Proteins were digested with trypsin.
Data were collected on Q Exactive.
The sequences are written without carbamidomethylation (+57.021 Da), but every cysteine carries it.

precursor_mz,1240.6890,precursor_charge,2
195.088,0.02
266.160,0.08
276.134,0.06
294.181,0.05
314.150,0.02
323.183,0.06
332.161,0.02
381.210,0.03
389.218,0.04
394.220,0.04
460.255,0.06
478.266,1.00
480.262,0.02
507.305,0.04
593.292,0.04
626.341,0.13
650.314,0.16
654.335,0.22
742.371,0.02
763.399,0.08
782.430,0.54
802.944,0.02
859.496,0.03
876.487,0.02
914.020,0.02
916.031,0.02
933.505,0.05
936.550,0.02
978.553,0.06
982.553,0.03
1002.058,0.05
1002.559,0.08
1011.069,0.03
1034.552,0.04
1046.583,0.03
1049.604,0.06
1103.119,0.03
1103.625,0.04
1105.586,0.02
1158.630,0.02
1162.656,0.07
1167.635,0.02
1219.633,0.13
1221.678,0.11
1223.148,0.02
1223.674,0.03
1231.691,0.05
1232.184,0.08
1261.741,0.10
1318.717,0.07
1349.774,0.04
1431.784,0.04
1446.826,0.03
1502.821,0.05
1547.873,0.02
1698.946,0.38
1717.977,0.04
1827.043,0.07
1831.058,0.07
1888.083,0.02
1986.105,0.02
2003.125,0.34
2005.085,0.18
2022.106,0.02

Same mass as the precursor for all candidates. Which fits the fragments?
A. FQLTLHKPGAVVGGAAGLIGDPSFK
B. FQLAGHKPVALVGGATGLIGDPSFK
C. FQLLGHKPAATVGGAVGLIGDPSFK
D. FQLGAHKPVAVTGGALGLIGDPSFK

FQLAGHKPVALVGGATGLIGDPSFK, listed as B. How many b and y ions does each candidate match? 22 for A, 38 for B, 23 for C and 33 for D.

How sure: 0.99
Peak labels:
478.266 y4+
782.430 b7+
1698.946 y18+
2003.125 b21+
654.335 b6+
650.314 y6+
1219.633 y13+
626.341 a6+
1261.741 b12+
1232.184 p-NH3++
1002.559 b21++ iso1
266.160 internal HK
763.399 y7+
1831.058 b19+
1827.043 y19+
460.255 b4+
323.183 internal GHK
276.134 b2+
978.553 b9+
1002.058 b21++
294.181 y2+
1231.691 p-H2O++
933.505 y9+
1502.821 y16+
1034.552 y10+
1103.625 y23++ iso1
1431.784 y15+
1717.977 b18+
394.220 internal AGHK
593.292 y5+
389.218 b3+
1446.826 b15+
1046.583 y22++
859.496 b18++
381.210 y3+
1011.069 y21++
982.553 y20++
1103.119 y23++
195.088 internal GH
1167.635 b24++
1547.873 b16+
332.161 internal PSF
1888.083 b20+
876.487 y8+
916.031 b19++
802.944 b17++
1105.586 y11+
314.150 internal PSF-H2O
1158.630 b24-H2O++
914.020 y19++